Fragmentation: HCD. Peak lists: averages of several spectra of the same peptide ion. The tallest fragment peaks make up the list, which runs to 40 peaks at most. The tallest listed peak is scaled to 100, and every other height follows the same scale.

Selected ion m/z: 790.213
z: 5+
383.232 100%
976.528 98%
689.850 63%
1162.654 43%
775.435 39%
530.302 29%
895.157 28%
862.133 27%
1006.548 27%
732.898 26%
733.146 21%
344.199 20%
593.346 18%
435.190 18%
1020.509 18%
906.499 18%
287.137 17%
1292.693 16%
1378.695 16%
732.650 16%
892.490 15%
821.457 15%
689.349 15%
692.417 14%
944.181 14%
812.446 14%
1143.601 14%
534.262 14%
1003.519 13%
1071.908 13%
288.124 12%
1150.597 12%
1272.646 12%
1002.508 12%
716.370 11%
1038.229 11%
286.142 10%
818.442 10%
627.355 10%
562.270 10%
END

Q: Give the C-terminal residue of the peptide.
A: Arginine, R.

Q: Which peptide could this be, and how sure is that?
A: FTGEVSLTGQPFVMEPSKTVGQLLKEHNAEVTGFIR, probability 0.99

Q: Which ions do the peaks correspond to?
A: 286.14 [GEV internal], 287.14 [TGQ internal], 288.12 [TGE internal], 344.20 [PFV internal], 435.19 [b4], 534.26 [b5], 593.35 [y5], 692.42 [y6], 716.37 [b7-H2O], 775.44 [y21+++], 818.44 [y22+++], 821.46 [y7], 862.13 [y23+++], 892.49 [y8], 895.16 [y24+++], 906.50 [y16++], 944.18 [y25+++], 976.53 [y26+++], 1002.51 [b10-H2O], 1003.52 [b10-H2O 13C], 1006.55 [y9], 1020.51 [b10], 1038.23 [y28+++], 1071.91 [y29+++], 1143.60 [y10], 1162.65 [y21++], 1272.65 [y11], 1292.69 [y23++]

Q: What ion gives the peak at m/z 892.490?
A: m/z 892.490 is labelled y8, which refers to the last 8 residues (AEVTGFIR), charge 1+.

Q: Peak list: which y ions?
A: y5, y6, y7, y8, y9, y10, y11, y16, y21, y22, y23, y24, y25, y26, y28 and y29.

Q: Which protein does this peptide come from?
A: Elongation factor Ts (tsf, P0A6P1), residues 223 to 258.